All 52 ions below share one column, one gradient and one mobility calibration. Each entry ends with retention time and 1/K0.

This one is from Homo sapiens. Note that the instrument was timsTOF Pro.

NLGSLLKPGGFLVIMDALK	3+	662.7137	103.8	0.980
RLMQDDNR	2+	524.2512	3.1	0.830
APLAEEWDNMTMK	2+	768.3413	62.9	1.054
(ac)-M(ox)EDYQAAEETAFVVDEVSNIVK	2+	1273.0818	109.9	1.335
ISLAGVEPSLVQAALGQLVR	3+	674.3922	105.9	0.965
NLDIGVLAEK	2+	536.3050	70.9	0.888
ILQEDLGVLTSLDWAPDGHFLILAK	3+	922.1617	104.9	1.055
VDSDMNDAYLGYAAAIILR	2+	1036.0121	101.2	1.207
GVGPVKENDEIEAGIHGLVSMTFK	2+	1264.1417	80.5	1.344
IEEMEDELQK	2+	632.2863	37.9	0.941
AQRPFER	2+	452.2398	7.7	0.816
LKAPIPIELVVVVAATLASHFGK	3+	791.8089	114.3	1.090
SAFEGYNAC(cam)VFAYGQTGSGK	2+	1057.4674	63.0	1.207
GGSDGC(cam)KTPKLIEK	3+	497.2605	30.4	0.855
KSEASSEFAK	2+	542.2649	3.6	0.877
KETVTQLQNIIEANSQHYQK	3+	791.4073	51.7	1.046
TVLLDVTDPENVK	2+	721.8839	60.9	1.017
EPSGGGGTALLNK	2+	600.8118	29.9	0.904
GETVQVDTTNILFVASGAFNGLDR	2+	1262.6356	101.9	1.336
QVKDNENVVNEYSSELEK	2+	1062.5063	47.0	1.181
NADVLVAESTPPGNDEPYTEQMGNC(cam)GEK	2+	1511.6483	57.9	1.353
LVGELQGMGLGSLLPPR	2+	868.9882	87.2	1.128
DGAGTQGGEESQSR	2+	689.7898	4.3	0.919
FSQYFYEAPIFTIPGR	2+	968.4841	91.3	1.174
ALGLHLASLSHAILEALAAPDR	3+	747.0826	97.4	1.012
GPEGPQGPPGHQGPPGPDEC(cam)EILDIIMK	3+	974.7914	82.5	1.027
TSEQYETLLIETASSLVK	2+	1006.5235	98.8	1.217
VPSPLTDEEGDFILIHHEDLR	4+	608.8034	70.6	0.899
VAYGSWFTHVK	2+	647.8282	49.9	1.004
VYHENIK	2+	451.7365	7.4	0.837
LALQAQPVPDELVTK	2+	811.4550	62.6	1.069
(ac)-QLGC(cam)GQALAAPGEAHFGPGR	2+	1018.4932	53.6	1.219
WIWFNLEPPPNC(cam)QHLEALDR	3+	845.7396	88.1	0.967
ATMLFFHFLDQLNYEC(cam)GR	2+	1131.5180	98.1	1.287
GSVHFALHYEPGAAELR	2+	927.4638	49.6	1.170
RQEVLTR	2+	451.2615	4.3	0.805
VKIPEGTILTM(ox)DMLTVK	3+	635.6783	71.9	0.857
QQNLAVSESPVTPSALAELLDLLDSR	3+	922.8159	111.1	1.042
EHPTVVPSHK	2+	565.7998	8.2	0.868
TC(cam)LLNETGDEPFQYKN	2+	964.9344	59.2	1.139
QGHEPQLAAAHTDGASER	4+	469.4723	20.6	0.845
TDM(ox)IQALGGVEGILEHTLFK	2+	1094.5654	101.7	1.289
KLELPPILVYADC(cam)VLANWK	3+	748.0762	110.0	0.916
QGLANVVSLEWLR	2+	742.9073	88.5	1.020
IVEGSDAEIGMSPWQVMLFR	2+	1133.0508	99.6	1.245
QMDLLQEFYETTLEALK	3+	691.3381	111.4	0.930
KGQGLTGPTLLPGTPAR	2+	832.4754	46.7	1.077
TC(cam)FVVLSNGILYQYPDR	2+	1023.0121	81.0	1.243
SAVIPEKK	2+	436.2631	9.0	0.803
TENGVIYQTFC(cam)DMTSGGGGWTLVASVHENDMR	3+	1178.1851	95.4	1.126
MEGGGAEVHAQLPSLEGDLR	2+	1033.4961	58.2	1.204
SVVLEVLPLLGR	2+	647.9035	92.9	0.942